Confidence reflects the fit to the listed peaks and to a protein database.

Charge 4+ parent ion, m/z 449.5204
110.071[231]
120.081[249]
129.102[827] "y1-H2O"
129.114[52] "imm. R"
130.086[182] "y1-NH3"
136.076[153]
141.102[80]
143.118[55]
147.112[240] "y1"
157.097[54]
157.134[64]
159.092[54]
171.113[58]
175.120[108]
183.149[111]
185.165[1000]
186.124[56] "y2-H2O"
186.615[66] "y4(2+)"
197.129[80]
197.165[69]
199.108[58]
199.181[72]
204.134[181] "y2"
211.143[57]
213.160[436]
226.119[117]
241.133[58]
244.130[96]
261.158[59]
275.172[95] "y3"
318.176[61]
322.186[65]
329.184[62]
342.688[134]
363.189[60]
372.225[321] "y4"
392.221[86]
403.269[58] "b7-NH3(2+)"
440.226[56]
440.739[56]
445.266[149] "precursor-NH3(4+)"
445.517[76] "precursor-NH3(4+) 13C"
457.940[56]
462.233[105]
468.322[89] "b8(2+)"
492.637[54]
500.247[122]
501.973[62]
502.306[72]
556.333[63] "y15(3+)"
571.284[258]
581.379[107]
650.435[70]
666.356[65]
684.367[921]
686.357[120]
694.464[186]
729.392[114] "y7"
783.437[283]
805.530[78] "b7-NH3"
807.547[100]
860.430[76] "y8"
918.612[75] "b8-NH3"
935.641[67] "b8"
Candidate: KITRPLLLMNDKPAGK
ID confidence: 90%
Alternatives: none
Chemical formula: C80H143N23O21S | Calculated mass: 1794.0550 Da | Mass error: -1.4 ppm | Matched intensity: 31% | Bond coverage: 7 of 15 | Protein: Copine-2 (Cpne2, P59108) | Protein positions: 126-141 | Observed mass: 1794.052 Da | Order not shown by the fragments: I2-L8, N10-K12

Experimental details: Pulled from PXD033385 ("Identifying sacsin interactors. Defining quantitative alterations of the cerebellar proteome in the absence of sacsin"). Organisms in this study: Homo sapiens and Mus musculus. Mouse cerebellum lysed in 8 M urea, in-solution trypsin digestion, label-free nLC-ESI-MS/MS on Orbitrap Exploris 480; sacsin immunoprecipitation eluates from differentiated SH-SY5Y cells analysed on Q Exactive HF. Sample details: strain: C57BL/6; material: cerebellum; genotype: Sacs knockout; extract: whole tissue lysate (8 M urea); method: Orbitrap Exploris 480. The proteins had been digested by trypsin. The peptide ions were fragmented by HCD.